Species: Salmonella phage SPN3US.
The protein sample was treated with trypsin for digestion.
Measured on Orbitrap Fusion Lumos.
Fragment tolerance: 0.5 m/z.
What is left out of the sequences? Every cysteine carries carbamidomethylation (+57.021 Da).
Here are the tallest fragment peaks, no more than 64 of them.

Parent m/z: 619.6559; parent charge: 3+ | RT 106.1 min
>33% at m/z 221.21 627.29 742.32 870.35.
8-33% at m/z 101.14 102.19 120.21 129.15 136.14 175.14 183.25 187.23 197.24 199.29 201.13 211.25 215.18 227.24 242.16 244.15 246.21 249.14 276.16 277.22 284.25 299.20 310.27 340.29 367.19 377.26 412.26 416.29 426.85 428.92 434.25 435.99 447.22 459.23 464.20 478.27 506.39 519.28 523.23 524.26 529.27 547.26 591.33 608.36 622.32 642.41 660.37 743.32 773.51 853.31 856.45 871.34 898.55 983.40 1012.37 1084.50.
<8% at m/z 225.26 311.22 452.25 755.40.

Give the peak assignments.
175.14  y1 +R
246.21  y2 +A
464.20  y3 +W[Dioxidation]
627.29  y4 +Y
742.32  y5 +D
870.35  y6 +Q
983.40  y7 +L
1084.50  y8 +T
249.14  b2 +TF
377.26  b3 +Q
434.25  b4 +G
547.26  b5 +L
660.37  b6 +I
773.51  b7 +L
447.22  y3-NH3
853.31  y6-NH3
529.27  b5-H2O
642.41  b6-H2O
755.40  b7-H2O
856.45  b8-H2O
428.92  b8-H2O++
221.21  a2
519.28  a5
120.21  immonium F
136.14  immonium Y
743.32  y5 isotope
871.34  y6 isotope

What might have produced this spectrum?
* TFQGLILTLQDYW[Dioxidation]AR [very likely]